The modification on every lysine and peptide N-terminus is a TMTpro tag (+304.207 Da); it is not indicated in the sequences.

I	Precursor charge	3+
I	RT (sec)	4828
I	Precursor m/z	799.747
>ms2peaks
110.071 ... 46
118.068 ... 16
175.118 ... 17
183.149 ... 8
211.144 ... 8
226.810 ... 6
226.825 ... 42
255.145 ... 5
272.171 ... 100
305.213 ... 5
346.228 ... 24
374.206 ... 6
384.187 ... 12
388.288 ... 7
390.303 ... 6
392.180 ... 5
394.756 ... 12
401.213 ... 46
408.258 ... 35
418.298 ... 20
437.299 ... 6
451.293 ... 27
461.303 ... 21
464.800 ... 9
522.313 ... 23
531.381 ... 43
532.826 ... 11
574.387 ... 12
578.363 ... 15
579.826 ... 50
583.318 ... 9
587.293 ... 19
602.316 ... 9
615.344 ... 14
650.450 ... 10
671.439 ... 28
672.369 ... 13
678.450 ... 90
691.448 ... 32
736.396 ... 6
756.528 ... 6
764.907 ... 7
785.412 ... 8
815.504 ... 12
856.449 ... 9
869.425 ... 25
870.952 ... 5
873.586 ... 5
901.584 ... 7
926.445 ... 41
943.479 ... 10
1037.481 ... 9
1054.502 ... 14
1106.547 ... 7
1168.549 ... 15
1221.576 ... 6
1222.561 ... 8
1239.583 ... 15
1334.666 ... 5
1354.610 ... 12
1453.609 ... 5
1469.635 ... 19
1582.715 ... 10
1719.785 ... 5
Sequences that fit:
  LLFHLDDANQGPNAWPER, 98%
Mods: only the fixed ones
Elemental formula: C102[13C]7H162N28[15N]2O31
Bonds covered: 14 of 17
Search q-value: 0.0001
Fragment assignments: Imm-H at 110.071, y1 at 175.118, cleaved tag at 305.213, y3-NH3 at 384.187, a1 at 390.303, y3 at 401.213, b4++ at 408.258, b1 at 418.298, b5++ at 464.800, b6++ at 522.313, b2 at 531.381, b7++ at 579.826, y4 at 587.293, b8++ at 615.344, a3 at 650.450, b9++ at 672.369, b3 at 678.450, b10++ at 736.396, b11++ at 764.907, b4 at 815.504, y7 at 869.425, y8 at 926.445, y9-NH3 at 1037.481, y9 at 1054.502, y10 at 1168.549, y11-H2O at 1221.576, y11-NH3 at 1222.561, y11 at 1239.583, y12 at 1354.610, y13 at 1469.635, y14 at 1582.715, y15 at 1719.785

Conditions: Digestion was done with trypsin. Acquisition was done on Orbitrap Fusion Lumos.